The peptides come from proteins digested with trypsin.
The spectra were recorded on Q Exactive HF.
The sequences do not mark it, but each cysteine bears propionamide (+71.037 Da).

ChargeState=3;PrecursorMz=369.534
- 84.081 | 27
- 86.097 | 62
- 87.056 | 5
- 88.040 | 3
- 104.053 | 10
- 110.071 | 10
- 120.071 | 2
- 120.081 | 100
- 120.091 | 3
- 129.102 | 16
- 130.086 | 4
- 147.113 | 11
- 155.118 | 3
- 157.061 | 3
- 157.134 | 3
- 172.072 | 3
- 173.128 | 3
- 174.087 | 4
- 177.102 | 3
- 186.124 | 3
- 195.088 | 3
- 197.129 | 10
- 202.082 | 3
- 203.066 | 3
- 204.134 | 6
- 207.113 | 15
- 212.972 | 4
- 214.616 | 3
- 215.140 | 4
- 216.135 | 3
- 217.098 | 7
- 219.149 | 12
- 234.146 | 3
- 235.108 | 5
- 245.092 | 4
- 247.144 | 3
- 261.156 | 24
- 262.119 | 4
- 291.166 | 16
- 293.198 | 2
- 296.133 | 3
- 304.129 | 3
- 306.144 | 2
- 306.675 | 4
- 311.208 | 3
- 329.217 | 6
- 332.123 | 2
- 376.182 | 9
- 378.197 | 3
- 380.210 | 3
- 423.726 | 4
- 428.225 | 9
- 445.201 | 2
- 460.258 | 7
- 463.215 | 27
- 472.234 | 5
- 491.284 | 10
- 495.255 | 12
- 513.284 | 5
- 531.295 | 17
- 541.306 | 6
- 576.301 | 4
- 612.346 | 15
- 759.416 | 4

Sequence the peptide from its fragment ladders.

Precursor: m/z 369.534; charge: 3+; neutral mass: 1105.580 Da.

Reading from the C-terminal end, the y series starts at water plus a proton (19.018):
y1 147.113: +128.095 = K
y2 204.134: +57.021 = G
y3 261.156: +57.022 = G
y4 376.182: +115.026 = D
y5 463.215: +87.033 = S
y6 576.301: +113.086 = L/I
From the final y ion to the full peptide (MH+): 530.29 = an open gap

b series, N-terminal residue first, counted from a proton (1.007):
b2 216.135: +215.128 = a gap that could be K + S
b3 329.217: +113.082 = L/I
b4 460.258: +131.041 = M
b5 531.295: +71.037 = A

Reading, N- to C-terminus: [215.128 Da]LMALSDGGK (unresolved stretches are given as masses). Each L may be isoleucine.

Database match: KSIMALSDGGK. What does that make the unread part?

The gap of 215.128 is KS, calculated 215.127.
Whole peptide: calculated 1105.580 Da, measured 1105.580.

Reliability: 0.99
Assignments: {"84.081": "imm K-NH3", "86.097": "imm L/I", "88.040": "imm D", "104.053": "imm M", "129.102": "y1-H2O", "130.086": "y1-NH3", "147.113": "y1", "186.124": "y2-H2O", "204.134": "y2", "216.135": "b2", "261.156": "y3", "311.208": "b3-H2O", "329.217": "b3", "376.182": "y4", "423.726": "b8^2", "445.201": "y5-H2O", "460.258": "b4", "463.215": "y5", "472.234": "b10-NH3^2", "513.284": "b5-H2O", "531.295": "b5", "576.301": "y6"}